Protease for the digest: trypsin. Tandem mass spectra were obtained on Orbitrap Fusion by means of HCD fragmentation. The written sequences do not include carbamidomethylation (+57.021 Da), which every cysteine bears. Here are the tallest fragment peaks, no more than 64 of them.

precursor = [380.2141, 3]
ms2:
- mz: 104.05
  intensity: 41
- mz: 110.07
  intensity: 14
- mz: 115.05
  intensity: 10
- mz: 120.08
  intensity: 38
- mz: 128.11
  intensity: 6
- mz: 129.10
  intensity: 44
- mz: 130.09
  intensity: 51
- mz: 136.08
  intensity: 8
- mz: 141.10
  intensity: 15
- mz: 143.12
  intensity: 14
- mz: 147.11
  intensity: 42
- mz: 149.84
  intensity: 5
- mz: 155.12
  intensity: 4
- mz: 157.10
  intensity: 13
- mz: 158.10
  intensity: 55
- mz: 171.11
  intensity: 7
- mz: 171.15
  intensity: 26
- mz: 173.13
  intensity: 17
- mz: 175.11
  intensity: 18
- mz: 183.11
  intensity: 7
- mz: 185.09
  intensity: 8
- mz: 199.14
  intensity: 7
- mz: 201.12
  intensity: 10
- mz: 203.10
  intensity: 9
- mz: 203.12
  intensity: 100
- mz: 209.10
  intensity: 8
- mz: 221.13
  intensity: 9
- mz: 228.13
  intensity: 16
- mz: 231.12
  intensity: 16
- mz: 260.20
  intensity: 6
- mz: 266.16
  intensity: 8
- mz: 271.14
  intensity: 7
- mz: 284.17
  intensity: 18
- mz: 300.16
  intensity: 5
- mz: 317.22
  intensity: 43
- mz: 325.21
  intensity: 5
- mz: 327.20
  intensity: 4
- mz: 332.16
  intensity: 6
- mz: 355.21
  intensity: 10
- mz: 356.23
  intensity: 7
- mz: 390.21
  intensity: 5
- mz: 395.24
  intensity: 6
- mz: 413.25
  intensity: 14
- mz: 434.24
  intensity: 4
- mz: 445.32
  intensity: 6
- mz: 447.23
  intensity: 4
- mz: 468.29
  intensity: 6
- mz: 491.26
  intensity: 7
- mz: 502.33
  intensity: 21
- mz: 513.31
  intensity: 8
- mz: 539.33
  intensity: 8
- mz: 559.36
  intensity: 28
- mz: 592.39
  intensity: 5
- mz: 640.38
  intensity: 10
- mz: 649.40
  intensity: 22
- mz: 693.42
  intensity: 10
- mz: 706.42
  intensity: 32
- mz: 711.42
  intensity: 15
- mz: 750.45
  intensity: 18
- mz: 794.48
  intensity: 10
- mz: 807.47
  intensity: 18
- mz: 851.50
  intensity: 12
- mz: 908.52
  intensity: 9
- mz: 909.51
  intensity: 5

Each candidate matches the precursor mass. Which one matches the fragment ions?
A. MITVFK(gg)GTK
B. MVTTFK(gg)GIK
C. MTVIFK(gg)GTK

Best fit: B
How many b and y ions match? 1 for A, 9 for B and 3 for C.

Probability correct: 0.99
Interpreted peaks:
- y1, 147.11
- y2, 260.20
- y3, 317.22
- y4, 559.36
- y5, 706.42
- y6, 807.47
- y7, 908.52
- b2, 231.12
- b3, 332.16
- y1-H2O, 129.10
- y1-NH3, 130.09
- y6-H2O^2+, 395.24
- a2, 203.12
- int. GI-CO, 143.12
- int. GI, 171.11
- int. VT-CO, 173.13
- int. TT-CO, 175.11
- int. VT-H2O, 183.11
- int. TT-H2O, 185.09
- int. VT, 201.12
- int. TT, 203.10
- int. K(gg)G, 300.16
- int. FK(gg), 390.21
- int. K(gg)GI, 413.25
- int. TFK(gg), 491.26
- imm M, 104.05
- imm F, 120.08